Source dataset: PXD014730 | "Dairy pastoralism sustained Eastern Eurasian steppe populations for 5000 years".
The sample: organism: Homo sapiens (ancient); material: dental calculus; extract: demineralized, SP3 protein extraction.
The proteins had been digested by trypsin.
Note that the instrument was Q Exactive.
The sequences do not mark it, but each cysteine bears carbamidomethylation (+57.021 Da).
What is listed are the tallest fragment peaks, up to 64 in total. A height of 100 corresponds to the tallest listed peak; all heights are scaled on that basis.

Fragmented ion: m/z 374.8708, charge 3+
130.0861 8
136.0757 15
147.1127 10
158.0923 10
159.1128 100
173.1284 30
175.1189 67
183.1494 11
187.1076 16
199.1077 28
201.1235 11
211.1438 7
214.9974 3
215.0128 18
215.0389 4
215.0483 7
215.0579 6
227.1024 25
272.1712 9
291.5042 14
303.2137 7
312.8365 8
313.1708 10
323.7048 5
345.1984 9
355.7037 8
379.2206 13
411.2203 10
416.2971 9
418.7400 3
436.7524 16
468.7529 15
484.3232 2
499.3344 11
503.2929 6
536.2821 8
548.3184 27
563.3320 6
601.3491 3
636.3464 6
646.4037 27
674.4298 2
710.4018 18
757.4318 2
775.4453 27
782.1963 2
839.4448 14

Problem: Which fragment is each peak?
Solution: 158.0923 [y1-NH3], 159.1128 [a2], 175.1189 [y1], 187.1076 [b2], 199.1077 [int PE-CO], 227.1024 [int PE], 303.2137 [y2], 312.8365 [y7+++], 323.7048 [y5-CH4SO++], 355.7037 [y5++], 411.2203 [y6-H2O++], 416.2971 [y3], 436.7524 [y7-CH4SO++], 468.7529 [y7++], 499.3344 [y4-CH4SO], 563.3320 [y4], 646.4037 [y5-CH4SO], 710.4018 [y5], 775.4453 [y6-CH4SO], 839.4448 [y6]

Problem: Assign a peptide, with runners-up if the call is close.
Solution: SVPEFM[Oxidation]LKR, probability 99%